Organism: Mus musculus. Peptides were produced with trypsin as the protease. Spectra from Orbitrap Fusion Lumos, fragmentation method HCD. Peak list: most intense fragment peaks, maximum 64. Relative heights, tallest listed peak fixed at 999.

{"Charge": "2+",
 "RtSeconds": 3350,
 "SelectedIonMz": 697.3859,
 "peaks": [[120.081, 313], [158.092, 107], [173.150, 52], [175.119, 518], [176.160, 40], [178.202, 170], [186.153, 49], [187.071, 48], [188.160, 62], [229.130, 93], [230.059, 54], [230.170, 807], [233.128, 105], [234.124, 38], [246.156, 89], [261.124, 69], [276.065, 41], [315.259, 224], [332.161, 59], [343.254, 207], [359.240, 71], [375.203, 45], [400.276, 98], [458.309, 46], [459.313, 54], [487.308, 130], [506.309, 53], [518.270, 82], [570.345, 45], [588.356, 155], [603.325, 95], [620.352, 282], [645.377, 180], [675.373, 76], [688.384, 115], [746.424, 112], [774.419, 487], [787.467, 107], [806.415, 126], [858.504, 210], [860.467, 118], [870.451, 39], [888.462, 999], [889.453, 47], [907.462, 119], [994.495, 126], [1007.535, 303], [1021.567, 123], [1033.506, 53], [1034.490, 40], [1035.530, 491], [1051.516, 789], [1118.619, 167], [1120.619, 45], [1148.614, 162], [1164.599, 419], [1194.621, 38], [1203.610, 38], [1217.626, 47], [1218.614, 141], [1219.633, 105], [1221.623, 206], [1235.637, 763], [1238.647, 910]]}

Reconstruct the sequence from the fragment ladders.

At charge 2+, a precursor m/z of 697.3859 gives a neutral mass of 1392.757 Da.

y series, read from the C-terminus, starting from water plus a proton (19.018):
y1 175.119: +156.101 = R
y2 246.156: +71.037 = A
y3 359.240: +113.084 = L/I
y4 506.309: +147.069 = F
y5 620.352: +114.043 = N
y(n) 806.415: +186.063 = maybe W, or A + D, or E + G; order not shown
y(n) 907.462: +101.047 = T
y(n) 994.495: +87.033 = S
y(n) 1051.516: +57.021 = G
Remaining mass between the last y ion and MH+: 342.25 = L/I with the terminal +229.16

b series, read from the N-terminus, starting from a proton (1.007):
b1 343.254: +342.247 = L/I with the terminal +229.16
b2 400.276: +57.022 = G
b3 487.308: +87.032 = S
b4 588.356: +101.048 = T
b5 645.377: +57.021 = G
b6 774.419: +129.042 = E
b7 888.462: +114.043 = N
b8 1035.530: +147.068 = F
b9 1148.614: +113.084 = L/I
Spacing between the final b ion and MH+ minus water: 227.14 = maybe A + R, or L/I + N, or Q + V; order not shown

The spectrum matches [TMT6plex]-LGSTGENFLAR, whose calculated mass is 1392.756 Da. Telling L from I takes more than these masses.

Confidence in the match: firm, 99%
Peaks accounted for: 175.119 y1+ +R, 246.156 y2+ +A, 359.240 y3+ +L, 506.309 y4+ +F, 620.352 y5+ +N, 375.203 y6++ +E, 806.415 y7+ +G, 907.462 y8+ +T, 994.495 y9+ +S, 1051.516 y10+ +G, 343.254 b1+ +[TMT6plex]-L, 400.276 b2+ +G, 487.308 b3+ +S, 588.356 b4+ +T, 645.377 b5+ +G, 774.419 b6+ +E, 888.462 b7+ +N, 1035.530 b8+ +F, 1148.614 b9+ +L, 158.092 y1-NH3+, 229.130 y2-NH3+, 603.325 y5-NH3+, 889.453 y8-H2O+, 1033.506 y10-H2O+, 1034.490 y10-NH3+, 570.345 b4-H2O+, 870.451 b7-H2O+, 315.259 a1+, 459.313 a3+, 746.424 a6+, 860.467 a7+, 1007.535 a8+, 1120.619 a9+, 688.384 precursor-H2O++, 187.071 int GE, 120.081 imm F, 230.170 cleaved tag